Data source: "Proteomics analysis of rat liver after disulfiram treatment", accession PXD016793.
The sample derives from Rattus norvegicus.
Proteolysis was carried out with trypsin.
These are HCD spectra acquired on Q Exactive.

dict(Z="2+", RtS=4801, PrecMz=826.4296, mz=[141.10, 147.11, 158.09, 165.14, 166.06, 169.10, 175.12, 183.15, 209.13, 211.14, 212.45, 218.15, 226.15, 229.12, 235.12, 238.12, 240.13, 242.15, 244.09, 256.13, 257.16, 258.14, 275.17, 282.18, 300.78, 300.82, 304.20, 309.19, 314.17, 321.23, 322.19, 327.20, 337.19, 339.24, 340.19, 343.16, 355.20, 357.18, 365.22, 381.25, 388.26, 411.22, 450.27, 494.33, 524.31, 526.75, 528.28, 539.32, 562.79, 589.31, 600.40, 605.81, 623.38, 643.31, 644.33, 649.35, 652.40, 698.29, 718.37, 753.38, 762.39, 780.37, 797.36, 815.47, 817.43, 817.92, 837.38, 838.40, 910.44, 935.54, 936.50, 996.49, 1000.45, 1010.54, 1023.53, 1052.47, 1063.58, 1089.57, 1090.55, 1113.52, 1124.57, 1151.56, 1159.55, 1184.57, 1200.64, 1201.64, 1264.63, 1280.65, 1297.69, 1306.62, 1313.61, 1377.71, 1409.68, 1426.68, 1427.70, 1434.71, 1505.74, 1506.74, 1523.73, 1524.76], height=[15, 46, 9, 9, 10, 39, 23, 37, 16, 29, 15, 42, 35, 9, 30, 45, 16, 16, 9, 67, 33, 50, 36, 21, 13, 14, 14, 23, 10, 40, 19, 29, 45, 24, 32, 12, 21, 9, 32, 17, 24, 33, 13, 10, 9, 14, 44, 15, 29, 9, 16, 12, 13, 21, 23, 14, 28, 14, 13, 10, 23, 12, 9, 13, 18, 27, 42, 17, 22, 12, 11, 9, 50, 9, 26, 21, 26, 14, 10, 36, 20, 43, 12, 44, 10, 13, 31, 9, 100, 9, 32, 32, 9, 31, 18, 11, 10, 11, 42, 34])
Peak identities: 147.11 y1+ +K; 218.15 y2+ +A; 365.22 y3+ +F; 528.28 y4+ +Y; 643.31 y5+ +D; 780.37 y6+ +H; 837.38 y7+ +G; 1000.45 y8+ +Y; 1113.52 y9+ +L; 1184.57 y10+ +A; 1313.61 y11+ +E; 1426.68 y12+ +L; 1523.73 y13+ +P; 762.39 y13++; 226.15 b2+ +KP; 339.24 b3+ +L; 539.32 b5+ +EA; 652.40 b6+ +L; 815.47 b7+ +Y; 1124.57 b10+ +GHD; 562.79 b10++; 644.33 b11++ +Y; 1434.71 b12+ +F; 1505.74 b13+ +A; 753.38 b13++; 1409.68 y12-NH3+; 1506.74 y13-NH3+; 209.13 b2-NH3+; 321.23 b3-H2O+; 450.27 b4-H2O+; 817.43 parent-H2O++; 817.92 parent-NH3++; 314.17 internal LEA; 340.19 internal PLE; 411.22 internal PLEA
Possible sequences: {"KPLEALYGHDYFAK": "confident, 99%"}
Theoretical neutral mass: 1650.8406 Da
Matched intensity: 40%
Backbone bonds with an ion: 13 of 13
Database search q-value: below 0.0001
Precursor neutral mass: 1650.845 Da